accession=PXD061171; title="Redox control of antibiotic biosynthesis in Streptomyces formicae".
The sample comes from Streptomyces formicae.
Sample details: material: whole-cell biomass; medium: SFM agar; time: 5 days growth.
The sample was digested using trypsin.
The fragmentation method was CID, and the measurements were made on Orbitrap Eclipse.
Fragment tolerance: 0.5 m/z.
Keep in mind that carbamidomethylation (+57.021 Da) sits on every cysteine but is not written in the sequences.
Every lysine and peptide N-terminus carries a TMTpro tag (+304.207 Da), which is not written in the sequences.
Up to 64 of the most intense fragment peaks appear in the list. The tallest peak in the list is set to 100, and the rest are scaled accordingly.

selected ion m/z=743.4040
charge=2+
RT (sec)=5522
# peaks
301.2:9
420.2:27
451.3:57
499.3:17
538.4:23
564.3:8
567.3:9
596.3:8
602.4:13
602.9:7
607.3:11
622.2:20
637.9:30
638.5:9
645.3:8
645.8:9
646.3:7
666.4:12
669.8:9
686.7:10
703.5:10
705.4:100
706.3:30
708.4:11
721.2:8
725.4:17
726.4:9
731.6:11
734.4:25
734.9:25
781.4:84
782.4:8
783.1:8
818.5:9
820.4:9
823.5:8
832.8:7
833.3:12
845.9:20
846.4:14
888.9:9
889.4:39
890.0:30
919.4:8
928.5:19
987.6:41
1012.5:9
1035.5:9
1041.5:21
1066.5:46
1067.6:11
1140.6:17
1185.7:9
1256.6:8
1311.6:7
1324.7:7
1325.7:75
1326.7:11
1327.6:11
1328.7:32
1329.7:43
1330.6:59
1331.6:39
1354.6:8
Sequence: DFVDFIVNGR - secure, 99%
Modified residues: only the fixed ones
Elemental formula: C62[13C]7H105N15[15N]2O19
Calculated mass: 1484.7948 Da
Precursor error: -0.9 ppm
Intensity explained: 34%
Organism: Streptomyces formicae
Precursor neutral mass: 1484.793 Da
Order not shown by the fragments: N8-G9
Ion assignments:
b_1: 420.2
b_2: 567.3
a_3: 638.5
b_3: 666.4
y_6: 705.4
y_6 M+1: 706.3
precursor-H2O++: 734.4
b_4: 781.4
b_4 M+1: 782.4
y_7: 820.4
y_8: 919.4
b_5: 928.5
b_6: 1041.5
y_9: 1066.5
y_9 M+1: 1067.6
b_7: 1140.6
b_9: 1311.6